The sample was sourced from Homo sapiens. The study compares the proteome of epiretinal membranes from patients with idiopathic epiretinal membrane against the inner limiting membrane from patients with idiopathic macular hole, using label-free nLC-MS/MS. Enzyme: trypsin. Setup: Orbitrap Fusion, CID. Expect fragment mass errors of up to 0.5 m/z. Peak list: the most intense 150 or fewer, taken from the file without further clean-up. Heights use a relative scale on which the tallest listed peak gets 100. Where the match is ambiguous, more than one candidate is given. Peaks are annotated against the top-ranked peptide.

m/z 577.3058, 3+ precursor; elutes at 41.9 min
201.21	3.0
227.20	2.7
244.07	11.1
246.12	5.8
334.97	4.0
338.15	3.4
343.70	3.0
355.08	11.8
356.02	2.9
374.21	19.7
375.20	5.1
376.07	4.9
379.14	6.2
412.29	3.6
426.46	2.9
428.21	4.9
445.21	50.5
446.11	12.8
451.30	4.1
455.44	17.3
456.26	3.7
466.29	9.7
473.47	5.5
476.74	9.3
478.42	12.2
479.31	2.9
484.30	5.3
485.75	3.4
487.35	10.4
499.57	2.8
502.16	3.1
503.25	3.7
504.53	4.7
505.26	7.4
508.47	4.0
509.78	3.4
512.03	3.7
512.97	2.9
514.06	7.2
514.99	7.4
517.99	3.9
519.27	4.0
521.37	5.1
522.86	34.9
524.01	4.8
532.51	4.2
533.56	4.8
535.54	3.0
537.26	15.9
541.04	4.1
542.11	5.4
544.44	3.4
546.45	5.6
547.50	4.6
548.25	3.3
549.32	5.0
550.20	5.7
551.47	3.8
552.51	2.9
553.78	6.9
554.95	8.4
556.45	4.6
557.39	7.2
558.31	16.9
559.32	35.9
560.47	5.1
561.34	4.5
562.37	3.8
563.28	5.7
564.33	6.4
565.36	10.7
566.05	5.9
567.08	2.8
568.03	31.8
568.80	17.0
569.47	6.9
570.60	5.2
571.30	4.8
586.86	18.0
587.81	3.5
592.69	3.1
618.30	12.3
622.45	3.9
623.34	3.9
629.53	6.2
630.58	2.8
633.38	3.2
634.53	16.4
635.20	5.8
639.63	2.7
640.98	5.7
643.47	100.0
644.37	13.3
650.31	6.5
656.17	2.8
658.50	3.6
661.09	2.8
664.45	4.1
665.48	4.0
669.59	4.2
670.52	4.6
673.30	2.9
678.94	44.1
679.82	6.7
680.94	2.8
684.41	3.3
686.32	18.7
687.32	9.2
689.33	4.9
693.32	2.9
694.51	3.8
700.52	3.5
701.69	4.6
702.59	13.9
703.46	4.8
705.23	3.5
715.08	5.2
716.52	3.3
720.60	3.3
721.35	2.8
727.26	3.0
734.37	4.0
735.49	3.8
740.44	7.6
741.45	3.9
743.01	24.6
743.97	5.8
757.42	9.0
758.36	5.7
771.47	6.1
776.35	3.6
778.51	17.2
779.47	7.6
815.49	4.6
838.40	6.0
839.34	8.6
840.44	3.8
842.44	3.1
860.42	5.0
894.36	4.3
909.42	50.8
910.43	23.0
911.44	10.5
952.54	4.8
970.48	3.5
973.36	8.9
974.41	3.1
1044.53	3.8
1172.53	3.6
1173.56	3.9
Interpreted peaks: 246.12 = y2, 374.21 = y3, 445.21 = y4, 558.31 = y5, 686.32 = y6, 757.42 = y7, 537.26 = y10^2+, 860.42 = b7, 973.36 = b8, 487.35 = b8^2+, 1044.53 = b9, 522.86 = b9^2+, 1172.53 = b10, 586.86 = b10^2+, 643.47 = b11^2+, 678.94 = b12^2+, 743.01 = b13^2+, 478.42 = b8-18^2+, 634.53 = b11-18^2+, 778.51 = b14^2+ or y14-18^2+, 375.20 = y3 isotope, 446.11 = y4 isotope, 687.32 = y6 isotope, 758.36 = y7 isotope, 974.41 = b8 isotope
ID: RLDWSDSLAQLAQAR, high
Chemical formula: C74H120N24O24 | Explained intensity: 38% | Bonds covered: 8 of 14 | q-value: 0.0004 | Residues the ladder does not order: R1-S5, D6-S7, A14-R15